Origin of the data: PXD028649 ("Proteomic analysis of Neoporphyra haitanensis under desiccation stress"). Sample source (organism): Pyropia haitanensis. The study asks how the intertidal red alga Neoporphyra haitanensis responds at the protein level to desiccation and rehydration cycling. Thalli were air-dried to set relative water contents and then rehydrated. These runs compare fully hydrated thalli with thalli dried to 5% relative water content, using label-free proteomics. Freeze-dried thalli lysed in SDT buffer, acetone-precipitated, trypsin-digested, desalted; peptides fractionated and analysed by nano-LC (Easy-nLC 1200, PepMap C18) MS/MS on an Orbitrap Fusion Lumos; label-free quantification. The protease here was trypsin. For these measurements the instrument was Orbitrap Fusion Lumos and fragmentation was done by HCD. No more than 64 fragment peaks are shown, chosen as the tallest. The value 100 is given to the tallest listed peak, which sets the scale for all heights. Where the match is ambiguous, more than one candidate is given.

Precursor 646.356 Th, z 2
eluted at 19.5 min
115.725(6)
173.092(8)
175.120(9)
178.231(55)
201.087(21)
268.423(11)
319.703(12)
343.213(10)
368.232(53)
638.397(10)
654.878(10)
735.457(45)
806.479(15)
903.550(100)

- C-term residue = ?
  That is arginine (R).

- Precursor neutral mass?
  1290.697 Da, found by subtracting 1.00728 from the m/z and multiplying the difference by 2.

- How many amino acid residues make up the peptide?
  Its length is 13 residues.

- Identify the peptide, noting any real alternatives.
  AESTPAPPVVPAR - high, 99%

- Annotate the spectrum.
  173.092 a2; 175.120 y1; 201.087 b2; 319.703 y6(2+); 343.213 y3; 368.232 y7(2+); 638.397 y6; 735.457 y7; 806.479 y8; 903.550 y9

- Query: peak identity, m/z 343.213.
  The ion y3 gives the peak at m/z 343.213; it corresponds to the last 3 residues (PAR), charge 1+.

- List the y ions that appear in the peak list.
  y1, y3, y6, y7, y8 and y9.

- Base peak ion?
  The signal at m/z 903.550 is annotated y9: the last 9 residues (PAPPVVPAR), charge 1+.